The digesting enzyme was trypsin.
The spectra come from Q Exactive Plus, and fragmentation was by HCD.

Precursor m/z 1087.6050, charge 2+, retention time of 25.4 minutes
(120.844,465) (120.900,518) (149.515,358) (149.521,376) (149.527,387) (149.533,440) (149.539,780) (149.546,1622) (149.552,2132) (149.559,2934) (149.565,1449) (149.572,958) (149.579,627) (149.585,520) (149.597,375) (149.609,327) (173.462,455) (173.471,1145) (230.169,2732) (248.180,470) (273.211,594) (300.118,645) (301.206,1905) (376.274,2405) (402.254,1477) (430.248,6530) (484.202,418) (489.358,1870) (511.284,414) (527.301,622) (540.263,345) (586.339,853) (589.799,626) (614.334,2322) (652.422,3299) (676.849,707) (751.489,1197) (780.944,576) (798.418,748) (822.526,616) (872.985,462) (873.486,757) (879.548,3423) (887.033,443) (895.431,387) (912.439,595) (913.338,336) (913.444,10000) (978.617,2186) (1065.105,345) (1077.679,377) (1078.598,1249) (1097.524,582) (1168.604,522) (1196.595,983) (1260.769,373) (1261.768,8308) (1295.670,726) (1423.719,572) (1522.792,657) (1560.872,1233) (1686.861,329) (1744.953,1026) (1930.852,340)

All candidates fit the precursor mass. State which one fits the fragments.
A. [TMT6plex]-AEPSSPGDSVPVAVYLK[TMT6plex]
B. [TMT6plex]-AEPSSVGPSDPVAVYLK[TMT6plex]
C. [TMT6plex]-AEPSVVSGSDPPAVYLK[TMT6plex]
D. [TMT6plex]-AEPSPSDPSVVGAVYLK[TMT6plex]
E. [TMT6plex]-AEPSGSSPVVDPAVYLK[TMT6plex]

D - [TMT6plex]-AEPSPSDPSVVGAVYLK[TMT6plex]. b and y ions matched in the spectrum: 16 for A, 15 for B, 15 for C, 24 for D and 15 for E.

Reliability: 99%
Peak annotations:
| m/z | ion |
|---|---|
| 230.169 | cleaved tag |
| 273.211 | a1 |
| 300.118 | internal-PSD |
| 301.206 | b1 |
| 376.274 | y1 |
| 402.254 | a2 |
| 430.248 | b2 |
| 484.202 | internal-PSPSD |
| 489.358 | y2 |
| 511.284 | internal-PSVVGA |
| 527.301 | b3 |
| 586.339 | a4 |
| 614.334 | b4 |
| 652.422 | y3 |
| 751.489 | y4 |
| 780.944 | y13++ |
| 798.418 | b6 |
| 822.526 | y5 |
| 872.985 | y15++ |
| 873.486 | y15++ iso1 |
| 879.548 | y6 |
| 895.431 | b7-H2O |
| 913.444 | b7 |
| 978.617 | y7 |
| 1077.679 | y8 |
| 1078.598 | precursor-H2O++ |
| 1097.524 | b9 |
| 1168.604 | a10 |
| 1196.595 | b10 |
| 1261.768 | y10 |
| 1295.670 | b11 |
| 1423.719 | b13 |
| 1522.792 | b14 |
| 1560.872 | y13 |
| 1744.953 | y15 |